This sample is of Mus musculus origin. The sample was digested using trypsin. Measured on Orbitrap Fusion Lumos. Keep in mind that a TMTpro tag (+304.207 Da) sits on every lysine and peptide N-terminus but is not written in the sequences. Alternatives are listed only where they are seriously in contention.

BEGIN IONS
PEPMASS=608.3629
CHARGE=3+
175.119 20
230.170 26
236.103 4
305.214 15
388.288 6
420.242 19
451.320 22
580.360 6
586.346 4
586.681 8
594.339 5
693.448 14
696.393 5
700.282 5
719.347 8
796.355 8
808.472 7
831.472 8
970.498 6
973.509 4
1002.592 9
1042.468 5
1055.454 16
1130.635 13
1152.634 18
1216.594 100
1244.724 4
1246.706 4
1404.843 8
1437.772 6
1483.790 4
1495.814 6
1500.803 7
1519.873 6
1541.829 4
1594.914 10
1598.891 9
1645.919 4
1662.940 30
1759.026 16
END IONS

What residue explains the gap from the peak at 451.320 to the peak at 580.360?
The spacing comes out at 129.040. That corresponds to glutamate (E), residue mass 129.043.

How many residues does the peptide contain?
Its length is 7 residues.

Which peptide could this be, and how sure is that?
{"DYKDLEK": "99%"}

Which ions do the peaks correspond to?
y1 (451.32), y2 (580.36), y3 (693.45), y4 (808.47), b1 (420.24), b4 (1130.64), cleaved tag (305.21)